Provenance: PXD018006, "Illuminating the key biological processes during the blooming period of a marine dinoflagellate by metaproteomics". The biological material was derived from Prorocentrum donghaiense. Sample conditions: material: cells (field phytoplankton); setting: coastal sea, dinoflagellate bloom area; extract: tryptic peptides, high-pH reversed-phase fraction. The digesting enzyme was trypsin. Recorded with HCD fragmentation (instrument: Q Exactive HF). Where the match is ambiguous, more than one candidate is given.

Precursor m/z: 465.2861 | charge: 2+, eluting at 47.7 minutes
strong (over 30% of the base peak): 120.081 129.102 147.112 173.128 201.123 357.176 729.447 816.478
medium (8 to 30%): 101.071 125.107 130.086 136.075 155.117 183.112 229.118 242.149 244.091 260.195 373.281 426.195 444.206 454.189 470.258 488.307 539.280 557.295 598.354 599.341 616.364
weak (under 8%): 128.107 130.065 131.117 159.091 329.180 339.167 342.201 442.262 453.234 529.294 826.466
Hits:
#1 LSLQDLLK	99%
Chemical formula: C42H76N10O13 | Bonds covered: 7 of 7 | Neutral mass: 928.558 Da | Order not shown by the fragments: none
Peak annotations: 101.071 = Imm-Q; 129.102 = y(1)-H2O; 130.086 = y(1)-NH3; 147.112 = y(1); 173.128 = a(2); 183.112 = b(2)-H2O; 201.123 = b(2); 229.118 = int DL; 242.149 = int LQ; 244.091 = int QD; 260.195 = y(2); 329.180 = int SLQ; 342.201 = int DLL; 357.176 = int LQD; 373.281 = y(3); 442.262 = b(4); 444.206 = int SLQD; 470.258 = int LQDL; 488.307 = y(4); 529.294 = a(5); 539.280 = b(5)-H2O; 557.295 = b(5); 598.354 = y(5)-H2O; 599.341 = y(5)-NH3; 616.364 = y(5); 729.447 = y(6); 816.478 = y(7)